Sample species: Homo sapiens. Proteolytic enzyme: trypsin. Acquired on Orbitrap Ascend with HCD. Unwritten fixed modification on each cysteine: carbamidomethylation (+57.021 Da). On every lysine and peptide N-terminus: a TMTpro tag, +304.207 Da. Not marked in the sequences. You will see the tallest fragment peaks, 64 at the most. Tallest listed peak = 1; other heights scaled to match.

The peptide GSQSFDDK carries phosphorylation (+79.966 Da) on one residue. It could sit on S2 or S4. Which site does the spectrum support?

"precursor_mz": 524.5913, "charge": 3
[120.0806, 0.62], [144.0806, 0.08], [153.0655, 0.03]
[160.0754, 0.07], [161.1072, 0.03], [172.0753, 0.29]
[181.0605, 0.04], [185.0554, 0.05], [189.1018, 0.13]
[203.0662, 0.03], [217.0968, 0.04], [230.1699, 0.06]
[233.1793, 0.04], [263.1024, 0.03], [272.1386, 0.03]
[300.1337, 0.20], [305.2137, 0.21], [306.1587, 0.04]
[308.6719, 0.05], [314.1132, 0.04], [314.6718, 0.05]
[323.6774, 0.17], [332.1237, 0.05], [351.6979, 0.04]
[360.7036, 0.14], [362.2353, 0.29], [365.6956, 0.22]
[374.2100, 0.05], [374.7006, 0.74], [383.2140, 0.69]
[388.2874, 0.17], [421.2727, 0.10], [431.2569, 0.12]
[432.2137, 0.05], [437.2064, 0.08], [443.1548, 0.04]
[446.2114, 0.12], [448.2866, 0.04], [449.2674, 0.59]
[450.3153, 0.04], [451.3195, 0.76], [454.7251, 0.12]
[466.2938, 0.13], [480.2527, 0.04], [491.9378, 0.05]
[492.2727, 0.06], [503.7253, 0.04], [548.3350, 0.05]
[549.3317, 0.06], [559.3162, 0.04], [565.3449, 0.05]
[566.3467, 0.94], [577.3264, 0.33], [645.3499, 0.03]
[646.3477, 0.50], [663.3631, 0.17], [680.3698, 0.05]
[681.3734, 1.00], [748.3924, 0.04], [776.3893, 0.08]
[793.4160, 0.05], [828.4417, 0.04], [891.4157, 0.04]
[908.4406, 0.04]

Assigned site S4: GSQS[+79.9663]FDDK. Ion evidence (b2+ at 449.2674 and b3+ at 577.3264) fits S4, not S2.

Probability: 0.99
Peak identities:
m/z 120.0806: F immonium
m/z 263.1024: internal FD
m/z 305.2137: intact tag
m/z 362.2353: b1+
m/z 421.2727: a2+
m/z 431.2569: b2-H2O+
m/z 449.2674: b2+
m/z 451.3195: y1+
m/z 548.3350: y2-H2O+
m/z 549.3317: a3+
m/z 559.3162: b3-H2O+
m/z 566.3467: y2+
m/z 577.3264: b3+
m/z 646.3477: b4-H3PO4+
m/z 663.3631: y3-H2O+
m/z 681.3734: y3+
m/z 793.4160: b5-H3PO4+
m/z 828.4417: y4+
m/z 908.4406: b6-H3PO4+